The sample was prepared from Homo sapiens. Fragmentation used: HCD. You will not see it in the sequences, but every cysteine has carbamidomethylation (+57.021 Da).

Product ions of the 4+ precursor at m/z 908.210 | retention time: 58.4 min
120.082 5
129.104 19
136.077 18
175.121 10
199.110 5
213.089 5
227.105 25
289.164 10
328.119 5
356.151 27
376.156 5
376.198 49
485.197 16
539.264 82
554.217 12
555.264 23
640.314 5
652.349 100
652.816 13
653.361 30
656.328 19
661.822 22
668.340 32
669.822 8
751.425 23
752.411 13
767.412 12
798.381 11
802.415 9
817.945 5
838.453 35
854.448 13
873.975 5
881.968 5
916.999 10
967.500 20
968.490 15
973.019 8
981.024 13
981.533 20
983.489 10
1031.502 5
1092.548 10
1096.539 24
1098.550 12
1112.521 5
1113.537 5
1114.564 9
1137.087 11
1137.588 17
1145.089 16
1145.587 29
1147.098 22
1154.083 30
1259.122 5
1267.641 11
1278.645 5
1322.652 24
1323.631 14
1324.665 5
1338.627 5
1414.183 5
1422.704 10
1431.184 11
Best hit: YAEASALYGRALRVLQAQGSSDPEEESVLYSNR (prob. 90%)
Matched intensity: 60%
Backbone bonds with an ion: 12 of 32
Organism: Homo sapiens
Measured neutral mass: 3628.811 Da
Order taken from the database: Y1-Q18, G19-D22
Peaks accounted for:
652.349 → y5
539.264 → y4
376.198 → y3
838.453 → y7
1145.587 → b22-H2O++
356.151 → internal PEE
227.105 → internal PE
1322.652 → y11
1096.539 → y9
751.425 → y6
661.822 → y11++
967.500 → y8
981.533 → b18++
136.077 → imm Y
485.197 → internal PEEE
1323.631 → b25-NH3++
752.411 → b14-H2O++
652.816 → y11-H2O++
1431.184 → b27-H2O++
1267.641 → b24++
289.164 → y2
175.121 → y1
802.415 → b23+++
1114.564 → b31+++
973.019 → b18-NH3++
213.089 → internal DP
199.110 → internal PE-CO
1259.122 → b24-NH3++